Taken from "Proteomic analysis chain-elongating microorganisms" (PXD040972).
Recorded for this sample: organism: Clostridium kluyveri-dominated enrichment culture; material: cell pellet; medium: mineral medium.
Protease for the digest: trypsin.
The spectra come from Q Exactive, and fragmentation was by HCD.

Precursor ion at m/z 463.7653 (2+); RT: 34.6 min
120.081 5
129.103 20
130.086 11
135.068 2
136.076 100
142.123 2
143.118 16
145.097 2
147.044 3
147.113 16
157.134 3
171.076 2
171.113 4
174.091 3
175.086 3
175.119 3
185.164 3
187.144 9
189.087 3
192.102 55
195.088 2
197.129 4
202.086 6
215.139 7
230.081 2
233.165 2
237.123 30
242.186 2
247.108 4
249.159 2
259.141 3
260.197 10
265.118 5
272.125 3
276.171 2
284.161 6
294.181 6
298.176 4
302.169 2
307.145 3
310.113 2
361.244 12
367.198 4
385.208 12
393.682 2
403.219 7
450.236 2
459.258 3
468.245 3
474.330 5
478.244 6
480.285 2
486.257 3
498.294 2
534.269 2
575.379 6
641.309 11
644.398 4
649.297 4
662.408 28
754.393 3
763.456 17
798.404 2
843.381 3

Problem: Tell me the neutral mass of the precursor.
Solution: 925.516 Da, calculated as (m/z − 1.00728) × 2.

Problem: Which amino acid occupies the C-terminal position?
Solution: Lysine, K.

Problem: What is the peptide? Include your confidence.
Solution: YTSTLTLK, probability 99%

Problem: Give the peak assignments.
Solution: 147.113 -> y_1, 260.197 -> y_2, 361.244 -> y_3, 474.330 -> y_4, 575.379 -> y_5, 662.408 -> y_6, 763.456 -> y_7, 265.118 -> b_2, 129.103 -> y_1-H2O, 130.086 -> y_1-NH3, 242.186 -> y_2-H2O, 644.398 -> y_6-H2O, 247.108 -> b_2-H2O, 237.123 -> a_2, 171.076 -> internal TS-H2O, 187.144 -> internal TL-CO, 189.087 -> internal TS, 197.129 -> internal TL-H2O, 215.139 -> internal TL, 284.161 -> internal STL-H2O, 302.169 -> internal STL, 403.219 -> internal TSTL, 136.076 -> imm(Y)

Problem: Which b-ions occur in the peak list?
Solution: b2.

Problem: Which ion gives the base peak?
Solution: That's imm(Y) at m/z 136.076, in other words the immonium ion of tyrosine.